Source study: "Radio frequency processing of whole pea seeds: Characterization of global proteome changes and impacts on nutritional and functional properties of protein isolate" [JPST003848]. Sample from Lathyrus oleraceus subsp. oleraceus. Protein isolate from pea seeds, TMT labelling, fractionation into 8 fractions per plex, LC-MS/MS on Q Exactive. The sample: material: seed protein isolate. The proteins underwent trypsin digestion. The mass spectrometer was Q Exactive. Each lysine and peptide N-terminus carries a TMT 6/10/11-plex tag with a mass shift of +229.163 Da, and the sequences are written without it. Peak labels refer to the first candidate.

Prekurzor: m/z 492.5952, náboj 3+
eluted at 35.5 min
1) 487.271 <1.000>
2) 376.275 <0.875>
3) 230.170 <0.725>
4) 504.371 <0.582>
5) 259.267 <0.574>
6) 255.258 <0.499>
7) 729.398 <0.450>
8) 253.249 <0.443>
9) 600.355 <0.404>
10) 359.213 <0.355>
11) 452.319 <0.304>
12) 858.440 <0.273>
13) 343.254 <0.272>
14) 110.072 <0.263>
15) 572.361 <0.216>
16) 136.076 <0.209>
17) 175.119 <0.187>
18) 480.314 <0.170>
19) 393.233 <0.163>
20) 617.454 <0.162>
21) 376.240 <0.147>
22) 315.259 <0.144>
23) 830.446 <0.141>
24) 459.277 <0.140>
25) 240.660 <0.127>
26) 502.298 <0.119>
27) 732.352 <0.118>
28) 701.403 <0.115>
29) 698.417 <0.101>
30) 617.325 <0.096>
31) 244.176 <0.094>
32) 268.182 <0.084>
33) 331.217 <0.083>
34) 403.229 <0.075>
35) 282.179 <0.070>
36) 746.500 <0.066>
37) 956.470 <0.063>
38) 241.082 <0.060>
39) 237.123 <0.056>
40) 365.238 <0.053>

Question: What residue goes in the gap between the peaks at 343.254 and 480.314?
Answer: The difference is 137.060, which corresponds to histidine (H), residue mass 137.059.

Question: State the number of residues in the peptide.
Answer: Length: 10 residues.

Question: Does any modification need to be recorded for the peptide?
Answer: No reportable modification.

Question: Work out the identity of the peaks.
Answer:
ion	m/z
y1 +R	175.119
y3 +VE	403.229
y4 +V	502.298
y5 +D	617.325
y6 +D	732.352
b1 +L	343.254
b2 +H	480.314
b2^2	240.660
b3-H2O^2	282.179
b6-H2O	956.470
a1	315.259
a2	452.319
immonium H	110.072
immonium Y	136.076
cleaved tag	230.170

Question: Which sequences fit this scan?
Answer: LHTYDDVVER
Confidence: almost certain, 99%

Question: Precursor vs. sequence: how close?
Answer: Computed m/z 492.5946, giving +1.3 ppm error.

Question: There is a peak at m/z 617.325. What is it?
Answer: The ion y5 accounts for m/z 617.325: the last 5 residues (DVVER), charge 1+.

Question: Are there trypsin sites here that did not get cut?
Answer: No missed cleavages.

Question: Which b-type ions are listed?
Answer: b1 and b2.